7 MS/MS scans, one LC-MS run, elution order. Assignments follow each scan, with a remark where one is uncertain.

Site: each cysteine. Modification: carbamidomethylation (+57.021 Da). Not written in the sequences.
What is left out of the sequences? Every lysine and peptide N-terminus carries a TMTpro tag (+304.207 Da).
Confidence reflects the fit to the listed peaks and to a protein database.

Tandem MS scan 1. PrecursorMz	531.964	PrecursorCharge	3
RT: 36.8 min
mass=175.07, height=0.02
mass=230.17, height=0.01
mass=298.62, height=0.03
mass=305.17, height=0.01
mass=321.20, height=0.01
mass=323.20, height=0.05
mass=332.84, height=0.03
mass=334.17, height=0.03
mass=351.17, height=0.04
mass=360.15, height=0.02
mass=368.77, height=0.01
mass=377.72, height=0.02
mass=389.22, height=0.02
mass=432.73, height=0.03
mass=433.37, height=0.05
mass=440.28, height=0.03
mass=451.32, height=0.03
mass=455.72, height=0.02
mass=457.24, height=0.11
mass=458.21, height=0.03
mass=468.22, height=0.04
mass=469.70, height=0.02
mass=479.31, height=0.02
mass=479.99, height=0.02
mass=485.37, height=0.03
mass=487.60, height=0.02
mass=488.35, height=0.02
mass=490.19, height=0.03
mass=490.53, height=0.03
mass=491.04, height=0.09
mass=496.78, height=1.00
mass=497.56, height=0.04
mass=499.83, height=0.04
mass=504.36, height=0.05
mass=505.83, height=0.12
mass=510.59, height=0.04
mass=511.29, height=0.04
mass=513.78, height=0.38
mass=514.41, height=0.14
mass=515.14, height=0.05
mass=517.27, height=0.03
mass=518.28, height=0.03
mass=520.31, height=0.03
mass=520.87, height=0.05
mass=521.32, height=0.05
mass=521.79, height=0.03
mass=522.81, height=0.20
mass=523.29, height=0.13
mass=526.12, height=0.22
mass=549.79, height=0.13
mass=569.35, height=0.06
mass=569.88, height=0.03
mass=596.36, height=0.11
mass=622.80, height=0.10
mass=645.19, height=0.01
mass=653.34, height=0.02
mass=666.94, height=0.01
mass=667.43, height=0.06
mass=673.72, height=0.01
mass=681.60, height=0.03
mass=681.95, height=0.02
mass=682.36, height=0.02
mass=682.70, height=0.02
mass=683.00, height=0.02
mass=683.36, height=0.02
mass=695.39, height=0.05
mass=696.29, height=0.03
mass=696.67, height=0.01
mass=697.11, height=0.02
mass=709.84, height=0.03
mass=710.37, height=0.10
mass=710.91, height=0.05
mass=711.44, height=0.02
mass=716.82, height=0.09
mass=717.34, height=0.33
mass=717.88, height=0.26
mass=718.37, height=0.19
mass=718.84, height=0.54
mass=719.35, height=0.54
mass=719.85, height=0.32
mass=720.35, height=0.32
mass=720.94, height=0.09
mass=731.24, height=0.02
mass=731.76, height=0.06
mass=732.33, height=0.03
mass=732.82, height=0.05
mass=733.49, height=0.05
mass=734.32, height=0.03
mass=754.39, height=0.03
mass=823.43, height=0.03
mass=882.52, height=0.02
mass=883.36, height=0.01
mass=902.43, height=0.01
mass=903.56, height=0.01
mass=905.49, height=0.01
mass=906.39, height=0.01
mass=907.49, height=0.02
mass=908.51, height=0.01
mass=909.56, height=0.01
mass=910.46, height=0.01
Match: YQASQVRPQGR (prob. 90%)
Calculated monoisotopic mass: 1592.8708 Da
Taxon: Streptomyces formicae
Fragment ions:
457.24,y4
458.21,y4 M+1
468.22,b1
491.04,y9-H2O²⁺ or b6²⁺
499.83,y9²⁺
526.12,precursor-H2O³⁺
596.36,b2
667.43,b3
710.37,b10²⁺
754.39,b4
882.52,b5
883.36,b5 M+1

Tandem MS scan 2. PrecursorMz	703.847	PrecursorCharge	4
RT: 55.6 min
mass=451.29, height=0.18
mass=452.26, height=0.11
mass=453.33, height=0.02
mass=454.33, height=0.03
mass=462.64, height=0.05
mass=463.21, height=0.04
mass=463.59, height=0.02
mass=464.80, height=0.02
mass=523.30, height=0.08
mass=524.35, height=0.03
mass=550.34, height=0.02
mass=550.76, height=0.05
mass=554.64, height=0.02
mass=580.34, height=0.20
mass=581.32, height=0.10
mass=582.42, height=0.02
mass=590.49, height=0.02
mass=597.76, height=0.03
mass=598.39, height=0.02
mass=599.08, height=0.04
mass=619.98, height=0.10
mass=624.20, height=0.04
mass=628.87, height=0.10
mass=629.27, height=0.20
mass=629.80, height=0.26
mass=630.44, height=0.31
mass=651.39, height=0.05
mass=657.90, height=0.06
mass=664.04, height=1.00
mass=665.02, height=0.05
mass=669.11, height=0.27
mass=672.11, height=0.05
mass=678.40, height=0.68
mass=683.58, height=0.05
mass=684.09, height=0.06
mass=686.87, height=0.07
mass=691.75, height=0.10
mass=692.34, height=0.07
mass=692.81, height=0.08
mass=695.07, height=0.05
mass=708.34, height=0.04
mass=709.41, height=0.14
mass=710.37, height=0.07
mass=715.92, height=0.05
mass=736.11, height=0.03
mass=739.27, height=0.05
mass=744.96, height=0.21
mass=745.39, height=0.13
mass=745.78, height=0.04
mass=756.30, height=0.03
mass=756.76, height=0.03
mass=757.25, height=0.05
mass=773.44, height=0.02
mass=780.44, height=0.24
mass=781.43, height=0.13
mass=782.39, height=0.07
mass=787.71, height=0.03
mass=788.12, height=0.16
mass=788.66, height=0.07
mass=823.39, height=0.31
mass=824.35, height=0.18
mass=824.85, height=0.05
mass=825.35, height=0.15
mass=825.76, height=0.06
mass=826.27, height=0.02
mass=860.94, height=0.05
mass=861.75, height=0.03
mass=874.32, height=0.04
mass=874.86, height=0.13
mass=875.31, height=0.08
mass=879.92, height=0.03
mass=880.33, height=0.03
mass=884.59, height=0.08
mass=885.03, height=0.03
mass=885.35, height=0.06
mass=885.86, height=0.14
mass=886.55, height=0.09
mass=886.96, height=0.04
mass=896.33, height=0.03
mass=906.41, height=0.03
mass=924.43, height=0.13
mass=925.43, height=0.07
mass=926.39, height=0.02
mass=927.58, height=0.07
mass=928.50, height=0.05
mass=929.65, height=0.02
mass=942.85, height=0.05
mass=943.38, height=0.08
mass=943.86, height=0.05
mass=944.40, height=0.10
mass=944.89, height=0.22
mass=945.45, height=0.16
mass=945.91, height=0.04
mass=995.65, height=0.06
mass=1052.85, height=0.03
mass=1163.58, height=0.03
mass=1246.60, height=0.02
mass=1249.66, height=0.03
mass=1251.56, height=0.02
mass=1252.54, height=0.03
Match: FAGQDTPAAHESACHFAEEK via the M+1 peak (prob. 99%)
Calculated monoisotopic mass: 2810.3579 Da
Fragment ions:
451.29,y1
523.30,b2
524.35,b2 M+1
580.34,y2 or b3
630.44,y14³⁺
664.04,y15³⁺
678.40,b16³⁺
691.75,y9²⁺
708.34,b4
709.41,y3
710.37,y3 M+1
744.96,y17³⁺ or b18³⁺
756.30,y10²⁺
780.44,y4
781.43,y4 M+1
823.39,b5
824.35,b5 M+1
824.85,y11²⁺
874.86,b14²⁺
906.41,b6-H2O
924.43,b6
925.43,b6 M+1
927.58,y5
928.50,y5 M+1
944.89,y14²⁺
1163.58,b9

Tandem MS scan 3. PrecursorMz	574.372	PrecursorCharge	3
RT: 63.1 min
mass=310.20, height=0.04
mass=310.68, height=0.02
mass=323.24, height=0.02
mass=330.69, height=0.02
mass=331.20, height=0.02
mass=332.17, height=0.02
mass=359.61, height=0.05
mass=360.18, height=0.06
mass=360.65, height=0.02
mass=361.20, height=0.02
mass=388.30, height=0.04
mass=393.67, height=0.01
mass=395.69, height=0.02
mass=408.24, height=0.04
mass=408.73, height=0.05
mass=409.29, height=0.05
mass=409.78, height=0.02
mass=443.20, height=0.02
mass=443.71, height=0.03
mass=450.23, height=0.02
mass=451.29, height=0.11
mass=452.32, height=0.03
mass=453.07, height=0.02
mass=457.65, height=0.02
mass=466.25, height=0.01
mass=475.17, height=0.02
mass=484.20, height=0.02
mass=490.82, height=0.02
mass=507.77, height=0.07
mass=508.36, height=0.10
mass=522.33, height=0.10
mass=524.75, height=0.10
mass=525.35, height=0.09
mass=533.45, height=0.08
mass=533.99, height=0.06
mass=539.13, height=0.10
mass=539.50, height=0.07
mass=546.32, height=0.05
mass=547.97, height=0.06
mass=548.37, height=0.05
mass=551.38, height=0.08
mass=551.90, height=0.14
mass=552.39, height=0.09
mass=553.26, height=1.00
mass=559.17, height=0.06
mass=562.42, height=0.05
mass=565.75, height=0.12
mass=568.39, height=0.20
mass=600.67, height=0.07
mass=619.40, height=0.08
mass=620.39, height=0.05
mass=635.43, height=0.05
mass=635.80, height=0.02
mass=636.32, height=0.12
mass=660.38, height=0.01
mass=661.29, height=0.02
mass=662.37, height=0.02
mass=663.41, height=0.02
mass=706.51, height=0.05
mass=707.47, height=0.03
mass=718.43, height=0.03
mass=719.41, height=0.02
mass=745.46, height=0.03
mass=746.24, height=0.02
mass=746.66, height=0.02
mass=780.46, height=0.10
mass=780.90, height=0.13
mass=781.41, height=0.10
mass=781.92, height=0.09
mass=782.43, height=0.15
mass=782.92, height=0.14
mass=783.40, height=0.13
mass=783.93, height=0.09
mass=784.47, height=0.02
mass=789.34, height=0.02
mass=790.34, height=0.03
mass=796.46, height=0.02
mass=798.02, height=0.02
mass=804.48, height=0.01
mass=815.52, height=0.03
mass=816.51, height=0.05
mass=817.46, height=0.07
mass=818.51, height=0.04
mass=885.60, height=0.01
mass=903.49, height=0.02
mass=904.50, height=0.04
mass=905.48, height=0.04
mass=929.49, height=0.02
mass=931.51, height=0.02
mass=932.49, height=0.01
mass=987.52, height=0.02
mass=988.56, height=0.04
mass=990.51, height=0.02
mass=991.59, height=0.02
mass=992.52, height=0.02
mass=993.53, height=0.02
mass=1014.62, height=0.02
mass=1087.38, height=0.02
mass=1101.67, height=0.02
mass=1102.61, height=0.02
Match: RLVIVESPAK via the M+1 peak (prob. 98%)
Calculated monoisotopic mass: 1719.0904 Da
Taxon: Streptomyces formicae
Fragment ions:
451.29,y1
452.32,y1 M+1
522.33,y2
524.75,y7²⁺
551.38,b7²⁺
568.39,precursor-H2O³⁺
619.40,y3
635.43,b9²⁺
706.51,y4
707.47,y4 M+1

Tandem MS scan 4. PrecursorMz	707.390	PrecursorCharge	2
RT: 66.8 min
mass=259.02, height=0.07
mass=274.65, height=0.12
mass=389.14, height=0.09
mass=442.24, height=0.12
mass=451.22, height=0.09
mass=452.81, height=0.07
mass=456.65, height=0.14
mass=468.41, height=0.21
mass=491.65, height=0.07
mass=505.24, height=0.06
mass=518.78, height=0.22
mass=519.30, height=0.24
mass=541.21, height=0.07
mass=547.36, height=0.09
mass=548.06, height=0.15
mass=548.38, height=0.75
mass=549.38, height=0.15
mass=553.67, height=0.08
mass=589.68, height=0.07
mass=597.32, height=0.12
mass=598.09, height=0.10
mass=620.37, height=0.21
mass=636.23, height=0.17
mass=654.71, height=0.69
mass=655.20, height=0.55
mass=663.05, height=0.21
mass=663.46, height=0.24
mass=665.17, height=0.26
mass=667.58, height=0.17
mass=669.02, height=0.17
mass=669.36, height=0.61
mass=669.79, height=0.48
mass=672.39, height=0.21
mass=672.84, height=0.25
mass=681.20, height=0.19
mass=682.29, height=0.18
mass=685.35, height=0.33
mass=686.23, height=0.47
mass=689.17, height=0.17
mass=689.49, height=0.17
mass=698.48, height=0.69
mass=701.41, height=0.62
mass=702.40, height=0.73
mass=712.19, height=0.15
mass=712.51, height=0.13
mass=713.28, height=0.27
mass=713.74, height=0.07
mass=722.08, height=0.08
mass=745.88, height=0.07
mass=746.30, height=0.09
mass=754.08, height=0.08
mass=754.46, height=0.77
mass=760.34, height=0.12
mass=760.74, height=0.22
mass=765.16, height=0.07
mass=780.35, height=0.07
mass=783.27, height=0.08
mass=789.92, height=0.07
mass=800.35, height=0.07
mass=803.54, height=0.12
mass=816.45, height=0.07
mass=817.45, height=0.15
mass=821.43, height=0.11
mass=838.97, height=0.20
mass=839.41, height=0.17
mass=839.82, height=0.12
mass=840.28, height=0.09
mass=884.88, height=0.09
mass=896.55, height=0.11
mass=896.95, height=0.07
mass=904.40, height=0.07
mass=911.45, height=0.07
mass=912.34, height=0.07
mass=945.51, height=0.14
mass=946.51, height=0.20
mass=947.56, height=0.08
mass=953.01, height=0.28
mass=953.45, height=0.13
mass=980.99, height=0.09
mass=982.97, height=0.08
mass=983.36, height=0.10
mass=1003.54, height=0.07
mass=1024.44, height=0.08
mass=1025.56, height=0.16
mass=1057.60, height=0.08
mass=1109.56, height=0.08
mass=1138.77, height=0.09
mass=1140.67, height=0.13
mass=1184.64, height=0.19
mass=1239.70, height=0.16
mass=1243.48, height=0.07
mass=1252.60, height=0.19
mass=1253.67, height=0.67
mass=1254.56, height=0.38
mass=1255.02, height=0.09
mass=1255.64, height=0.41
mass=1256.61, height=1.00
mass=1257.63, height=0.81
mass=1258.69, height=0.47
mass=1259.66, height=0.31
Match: YEDAGALLTR via the M+1 peak (prob. 75%)
Fragment ions:
259.02,y2-NH3
389.14,y3
468.41,b1
597.32,b2
701.41,y7
712.19,b3
783.27,b4
816.45,y8
911.45,b6
945.51,y9
1024.44,b7
1109.56,a8

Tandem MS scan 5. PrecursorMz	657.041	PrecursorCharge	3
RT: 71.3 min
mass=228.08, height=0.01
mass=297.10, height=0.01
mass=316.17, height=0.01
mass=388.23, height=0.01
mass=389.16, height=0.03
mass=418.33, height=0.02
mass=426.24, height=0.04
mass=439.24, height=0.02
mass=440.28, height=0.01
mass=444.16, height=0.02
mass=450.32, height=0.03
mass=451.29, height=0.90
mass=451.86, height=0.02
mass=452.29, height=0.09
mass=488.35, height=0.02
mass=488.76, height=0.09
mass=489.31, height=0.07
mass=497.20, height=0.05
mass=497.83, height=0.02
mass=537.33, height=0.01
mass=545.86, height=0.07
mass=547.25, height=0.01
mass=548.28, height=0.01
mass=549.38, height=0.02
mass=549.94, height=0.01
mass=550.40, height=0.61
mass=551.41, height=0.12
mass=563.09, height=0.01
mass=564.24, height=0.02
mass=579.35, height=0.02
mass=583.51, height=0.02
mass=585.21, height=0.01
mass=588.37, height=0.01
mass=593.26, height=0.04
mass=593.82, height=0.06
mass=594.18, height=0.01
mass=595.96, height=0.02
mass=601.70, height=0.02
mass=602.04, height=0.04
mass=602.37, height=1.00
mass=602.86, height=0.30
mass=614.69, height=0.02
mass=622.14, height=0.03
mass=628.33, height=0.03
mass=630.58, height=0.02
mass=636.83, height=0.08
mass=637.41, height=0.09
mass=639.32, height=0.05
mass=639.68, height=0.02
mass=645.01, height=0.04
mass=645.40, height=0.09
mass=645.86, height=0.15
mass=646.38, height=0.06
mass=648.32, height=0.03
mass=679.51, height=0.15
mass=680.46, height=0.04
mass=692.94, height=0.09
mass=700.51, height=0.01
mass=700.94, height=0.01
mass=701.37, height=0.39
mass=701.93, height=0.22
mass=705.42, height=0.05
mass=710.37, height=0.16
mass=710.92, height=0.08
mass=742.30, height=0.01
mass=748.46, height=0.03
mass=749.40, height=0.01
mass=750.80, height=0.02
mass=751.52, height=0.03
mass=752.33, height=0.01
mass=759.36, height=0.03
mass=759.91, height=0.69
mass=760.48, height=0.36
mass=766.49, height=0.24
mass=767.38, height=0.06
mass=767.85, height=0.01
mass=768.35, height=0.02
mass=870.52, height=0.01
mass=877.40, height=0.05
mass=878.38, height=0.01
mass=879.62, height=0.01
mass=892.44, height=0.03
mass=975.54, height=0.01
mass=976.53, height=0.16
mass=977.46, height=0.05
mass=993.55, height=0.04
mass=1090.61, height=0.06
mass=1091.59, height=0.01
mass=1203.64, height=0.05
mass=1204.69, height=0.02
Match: LASEN[Deamidated]GVNLSEVK (prob. 95%)
Calculated monoisotopic mass: 1968.1025 Da
Taxon: Streptomyces formicae
Fragment ions:
439.24,b6²⁺
451.29,y1
488.35,y6-H2O²⁺
489.31,b2
545.86,b8²⁺
550.40,y2
551.41,y2 M+1
602.37,b9²⁺
636.83,b10-H2O²⁺
645.86,b10²⁺
679.51,y3
680.46,y3 M+1
701.37,b11-H2O²⁺
705.42,b4
710.37,b11²⁺
748.46,y4-H2O
749.40,y4-H2O M+1
759.91,b12²⁺
766.49,y4
877.40,b6
878.38,b6 M+1
976.53,b7
977.46,b7 M+1
993.55,y6
1090.61,b8
1091.59,b8 M+1
1203.64,b9
1204.69,b9 M+1

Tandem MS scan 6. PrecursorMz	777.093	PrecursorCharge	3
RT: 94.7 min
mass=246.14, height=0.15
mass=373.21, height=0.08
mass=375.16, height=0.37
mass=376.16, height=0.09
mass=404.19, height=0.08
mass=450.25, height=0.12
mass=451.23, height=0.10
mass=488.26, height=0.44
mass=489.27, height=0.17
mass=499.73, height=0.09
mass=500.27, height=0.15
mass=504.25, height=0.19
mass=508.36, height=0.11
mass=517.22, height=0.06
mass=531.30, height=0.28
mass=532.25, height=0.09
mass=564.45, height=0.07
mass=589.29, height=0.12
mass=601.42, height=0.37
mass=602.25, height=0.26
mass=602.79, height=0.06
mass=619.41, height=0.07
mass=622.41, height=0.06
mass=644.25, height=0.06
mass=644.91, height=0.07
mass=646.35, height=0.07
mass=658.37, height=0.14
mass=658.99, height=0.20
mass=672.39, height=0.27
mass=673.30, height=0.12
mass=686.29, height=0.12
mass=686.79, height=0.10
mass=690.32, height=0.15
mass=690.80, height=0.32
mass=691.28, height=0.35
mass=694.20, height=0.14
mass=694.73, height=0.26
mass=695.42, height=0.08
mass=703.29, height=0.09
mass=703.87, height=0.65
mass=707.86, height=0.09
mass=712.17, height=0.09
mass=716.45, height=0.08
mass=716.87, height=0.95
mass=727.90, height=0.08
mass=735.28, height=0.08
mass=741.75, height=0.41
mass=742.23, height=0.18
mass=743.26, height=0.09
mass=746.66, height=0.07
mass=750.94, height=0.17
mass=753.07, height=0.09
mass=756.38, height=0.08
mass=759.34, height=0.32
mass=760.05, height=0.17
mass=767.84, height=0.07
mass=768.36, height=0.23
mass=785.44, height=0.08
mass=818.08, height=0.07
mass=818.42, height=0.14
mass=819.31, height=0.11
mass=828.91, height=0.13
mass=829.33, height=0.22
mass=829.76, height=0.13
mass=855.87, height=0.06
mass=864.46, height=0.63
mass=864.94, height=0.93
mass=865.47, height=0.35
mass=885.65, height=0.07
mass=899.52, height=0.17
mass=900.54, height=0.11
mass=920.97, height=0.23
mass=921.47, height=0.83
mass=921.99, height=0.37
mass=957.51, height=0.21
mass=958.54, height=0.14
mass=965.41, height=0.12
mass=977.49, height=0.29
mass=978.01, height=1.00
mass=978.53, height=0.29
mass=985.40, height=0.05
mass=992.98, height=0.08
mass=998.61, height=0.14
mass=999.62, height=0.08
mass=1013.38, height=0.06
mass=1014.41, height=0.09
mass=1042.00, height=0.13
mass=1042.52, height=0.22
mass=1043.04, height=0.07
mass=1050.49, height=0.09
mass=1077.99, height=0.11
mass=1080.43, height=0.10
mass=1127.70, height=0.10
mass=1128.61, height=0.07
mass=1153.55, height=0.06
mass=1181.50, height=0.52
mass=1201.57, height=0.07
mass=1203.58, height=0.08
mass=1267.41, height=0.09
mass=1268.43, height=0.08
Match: LLPAAEVEDEGDLALLEAR via the M+1 peak (prob. 90%)
Calculated monoisotopic mass: 2327.2545 Da
Taxon: Streptomyces formicae
Fragment ions:
246.14,y2
375.16,y3
376.16,y3 M+1
488.26,y4
489.27,y4 M+1
531.30,b2
532.25,b2 M+1
601.42,y5 or y11²⁺
672.39,y6
673.30,y6 M+1
686.29,b10²⁺
785.44,y7
828.91,b13²⁺
864.94,b14²⁺
899.52,b6 or y17²⁺
900.54,y8
921.47,b15²⁺
957.51,y9
958.54,y9 M+1
978.01,b16²⁺
998.61,b7
999.62,b7 M+1
1042.52,b17²⁺
1127.70,b8
1128.61,b8 M+1
1201.57,y11

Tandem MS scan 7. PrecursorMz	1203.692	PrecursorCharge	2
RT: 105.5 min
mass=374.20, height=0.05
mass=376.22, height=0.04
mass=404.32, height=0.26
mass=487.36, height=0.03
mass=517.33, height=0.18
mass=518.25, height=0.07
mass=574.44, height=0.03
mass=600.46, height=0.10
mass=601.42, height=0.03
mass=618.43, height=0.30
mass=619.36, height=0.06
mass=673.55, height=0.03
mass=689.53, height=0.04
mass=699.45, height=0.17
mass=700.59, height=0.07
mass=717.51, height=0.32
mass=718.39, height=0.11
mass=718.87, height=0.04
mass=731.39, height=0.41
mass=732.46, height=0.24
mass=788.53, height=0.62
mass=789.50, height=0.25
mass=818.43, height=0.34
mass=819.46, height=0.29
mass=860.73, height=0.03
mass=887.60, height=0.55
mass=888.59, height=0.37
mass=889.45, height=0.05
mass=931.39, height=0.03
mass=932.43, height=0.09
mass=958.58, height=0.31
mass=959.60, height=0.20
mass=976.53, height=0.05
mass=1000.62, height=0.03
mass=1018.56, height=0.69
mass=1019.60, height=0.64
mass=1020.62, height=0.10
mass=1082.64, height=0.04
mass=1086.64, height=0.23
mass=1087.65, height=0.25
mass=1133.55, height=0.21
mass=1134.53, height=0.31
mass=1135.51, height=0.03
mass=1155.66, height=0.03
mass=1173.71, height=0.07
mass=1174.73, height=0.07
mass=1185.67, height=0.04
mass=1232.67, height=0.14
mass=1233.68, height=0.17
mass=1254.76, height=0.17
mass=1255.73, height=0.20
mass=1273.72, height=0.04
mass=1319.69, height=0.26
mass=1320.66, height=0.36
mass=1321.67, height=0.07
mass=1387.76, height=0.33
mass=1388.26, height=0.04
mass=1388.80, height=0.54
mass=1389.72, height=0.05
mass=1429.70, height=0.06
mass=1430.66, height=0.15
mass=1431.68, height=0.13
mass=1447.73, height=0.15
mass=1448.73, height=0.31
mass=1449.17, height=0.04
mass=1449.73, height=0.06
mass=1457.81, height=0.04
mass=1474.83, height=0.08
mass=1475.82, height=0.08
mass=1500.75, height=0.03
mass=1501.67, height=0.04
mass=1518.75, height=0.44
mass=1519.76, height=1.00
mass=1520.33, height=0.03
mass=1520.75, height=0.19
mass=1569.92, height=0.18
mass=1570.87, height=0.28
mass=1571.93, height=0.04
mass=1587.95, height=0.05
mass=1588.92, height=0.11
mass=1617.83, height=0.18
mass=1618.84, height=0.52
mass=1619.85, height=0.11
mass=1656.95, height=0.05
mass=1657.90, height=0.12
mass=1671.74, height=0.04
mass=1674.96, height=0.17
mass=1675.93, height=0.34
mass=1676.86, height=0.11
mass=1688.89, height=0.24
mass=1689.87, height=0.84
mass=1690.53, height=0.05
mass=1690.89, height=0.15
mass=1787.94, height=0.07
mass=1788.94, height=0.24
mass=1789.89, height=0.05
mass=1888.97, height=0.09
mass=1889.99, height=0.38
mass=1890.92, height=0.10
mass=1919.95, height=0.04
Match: VLTVAVAQSVDSLSPFLAQR via the M+1 peak (prob. 99%)
Calculated monoisotopic mass: 2404.3651 Da
Taxon: Streptomyces formicae
Fragment ions:
374.20,y3
376.22,a1
404.32,b1
487.36,y4
517.33,b2
518.25,b2 M+1
600.46,b3-H2O
618.43,b3
619.36,b3 M+1
689.53,a4
699.45,b4-H2O
700.59,b4-H2O M+1
717.51,b4
718.39,b4 M+1
731.39,y6
732.46,y6 M+1
788.53,b5
789.50,b5 M+1
818.43,y7
887.60,b6
888.59,b6 M+1
931.39,y8
958.58,b7
959.60,b7 M+1
1000.62,y9-H2O
1018.56,y9
1086.64,b8
1133.55,y10
1155.66,b9-H2O
1173.71,b9
1232.67,y11
1254.76,b10-H2O
1255.73,b10-NH3
1319.69,y12
1387.76,b11
1429.70,y13-H2O
1430.66,y13-NH3
1431.68,y13-NH3 M+1
1447.73,y13
1457.81,b12-NH3
1474.83,b12
1475.82,b12 M+1
1500.75,y14-H2O
1501.67,y14-NH3
1518.75,y14
1569.92,b13-H2O
1570.87,b13-NH3
1571.93,b13-NH3 M+1
1587.95,b13
1617.83,y15
1656.95,b14-H2O
1657.90,b14-NH3
1674.96,b14
1688.89,y16
1787.94,y17
1888.97,y18

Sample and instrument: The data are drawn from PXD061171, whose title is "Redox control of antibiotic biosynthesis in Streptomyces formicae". Derived from Streptomyces formicae. Sample details: material: whole-cell biomass; medium: SFM agar; time: 5 days growth. Digestion: trypsin. Precursors were fragmented using CID; instrument: Orbitrap Eclipse. The fragment scans are low resolution (about ±0.5 m/z).